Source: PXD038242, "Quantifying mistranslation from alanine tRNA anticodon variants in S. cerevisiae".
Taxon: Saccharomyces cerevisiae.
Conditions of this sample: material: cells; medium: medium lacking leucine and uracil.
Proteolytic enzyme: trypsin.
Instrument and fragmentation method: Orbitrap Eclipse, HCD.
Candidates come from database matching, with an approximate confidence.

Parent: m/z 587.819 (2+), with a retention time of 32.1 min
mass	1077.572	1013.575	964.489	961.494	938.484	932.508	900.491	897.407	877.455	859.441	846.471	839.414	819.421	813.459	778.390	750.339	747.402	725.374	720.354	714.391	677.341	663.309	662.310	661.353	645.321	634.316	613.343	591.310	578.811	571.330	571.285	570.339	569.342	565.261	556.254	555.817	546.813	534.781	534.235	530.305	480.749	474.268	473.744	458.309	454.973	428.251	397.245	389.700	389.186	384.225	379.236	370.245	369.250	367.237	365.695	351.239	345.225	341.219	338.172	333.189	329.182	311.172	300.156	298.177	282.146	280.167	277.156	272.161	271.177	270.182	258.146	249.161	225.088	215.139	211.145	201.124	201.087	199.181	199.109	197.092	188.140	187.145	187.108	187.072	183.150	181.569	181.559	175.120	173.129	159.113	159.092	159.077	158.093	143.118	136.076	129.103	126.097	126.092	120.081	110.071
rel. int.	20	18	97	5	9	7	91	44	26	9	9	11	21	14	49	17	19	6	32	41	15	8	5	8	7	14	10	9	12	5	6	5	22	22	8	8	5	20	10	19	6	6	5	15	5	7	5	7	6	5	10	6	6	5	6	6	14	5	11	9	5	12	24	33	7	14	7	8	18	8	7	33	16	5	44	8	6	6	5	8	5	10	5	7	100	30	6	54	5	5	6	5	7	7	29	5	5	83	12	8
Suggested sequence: PLSVTM[Oxidation]GNAIR
P(correct): 99%
Modified residues: oxidation on M6; Elemental formula: C49H87N15O16S; Monoisotopic mass: 1173.6176 Da; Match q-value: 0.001; Protein match: Translation initiation factor eIF2B subunit delta (GCD2, P12754); Residues: 335-345; Protein's organism: Saccharomyces cerevisiae; Precursor neutral mass: 1173.623 Da; Stretches of unproven order: G7-I10
Matched peaks: [(158.09, "y1-NH3"), (175.12, "y1"), (183.15, "a2"), (211.15, "b2"), (270.18, "a3"), (271.18, "y2-NH3"), (280.17, "b3-H2O"), (298.18, "b3"), (369.25, "a4"), (379.24, "b4-H2O"), (389.70, "y7++"), (397.25, "b4"), (473.74, "y9-H2O++"), (530.31, "y5"), (555.82, "prec-CH4SO++"), (578.81, "prec-H2O++"), (613.34, "y6-CH4SO"), (677.34, "y6"), (714.39, "y7-CH4SO"), (778.39, "y7"), (813.46, "y8-CH4SO"), (859.44, "y8-H2O"), (877.46, "y8"), (900.49, "y9-CH4SO"), (964.49, "y9"), (1013.58, "y10-CH4SO"), (1077.57, "y10")]